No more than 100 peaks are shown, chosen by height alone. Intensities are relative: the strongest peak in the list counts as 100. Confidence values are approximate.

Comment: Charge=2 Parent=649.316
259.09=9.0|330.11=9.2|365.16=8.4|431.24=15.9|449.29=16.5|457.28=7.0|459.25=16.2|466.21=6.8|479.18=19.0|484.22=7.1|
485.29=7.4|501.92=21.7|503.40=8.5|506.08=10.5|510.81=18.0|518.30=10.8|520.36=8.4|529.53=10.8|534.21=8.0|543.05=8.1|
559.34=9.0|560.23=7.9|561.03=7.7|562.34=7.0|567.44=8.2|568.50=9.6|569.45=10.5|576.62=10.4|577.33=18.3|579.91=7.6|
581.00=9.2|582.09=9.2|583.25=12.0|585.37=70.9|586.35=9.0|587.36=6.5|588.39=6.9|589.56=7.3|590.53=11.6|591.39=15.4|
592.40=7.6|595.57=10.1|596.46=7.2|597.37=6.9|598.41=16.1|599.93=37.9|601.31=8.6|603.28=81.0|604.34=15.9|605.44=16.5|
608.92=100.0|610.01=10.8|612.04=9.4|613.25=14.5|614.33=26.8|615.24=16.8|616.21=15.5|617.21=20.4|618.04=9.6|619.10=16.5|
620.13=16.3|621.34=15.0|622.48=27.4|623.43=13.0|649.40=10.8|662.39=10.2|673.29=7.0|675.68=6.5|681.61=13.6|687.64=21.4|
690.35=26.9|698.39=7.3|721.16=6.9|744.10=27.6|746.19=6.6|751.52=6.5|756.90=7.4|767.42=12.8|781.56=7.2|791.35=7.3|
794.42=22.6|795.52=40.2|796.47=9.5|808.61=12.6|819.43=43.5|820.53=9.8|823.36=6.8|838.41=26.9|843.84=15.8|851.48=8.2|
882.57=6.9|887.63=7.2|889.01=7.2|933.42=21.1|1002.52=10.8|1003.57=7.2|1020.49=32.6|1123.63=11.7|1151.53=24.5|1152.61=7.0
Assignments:
* 365.16 = y3
* 479.18 = y4
* 449.29 = b3
* 577.33 = b4
* 690.35 = b5
* 819.43 = b6
* 933.42 = b7
* 1020.49 = b8
* 1151.53 = b9
* 431.24 = b3-H2O
* 559.34 = b4-H2O
* 673.29 = b5-NH3
* 1002.52 = b8-H2O
* 820.53 = b6+i
* 1152.61 = b9+i
Peptide matches:
1. RYEQLENSMK 0.99
Modifications: none | Chemical formula: C54H88N16O19S | Theoretical neutral mass: 1296.6132 Da | Bonds covered: 7 of 9 | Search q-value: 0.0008 | Residues the ladder does not order: R1-E3

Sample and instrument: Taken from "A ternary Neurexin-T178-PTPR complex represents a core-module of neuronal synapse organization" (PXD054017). Organisms in this study: Mus musculus and Rattus norvegicus. Experimental condition: material: brain membrane fraction; treatment: affinity purification with anti-NRX1-3; method: Orbitrap Elite, CID top10. The proteins underwent trypsin digestion. Tandem mass spectra were obtained by CID. Fragment masses are of low resolution, good to about 0.5 m/z.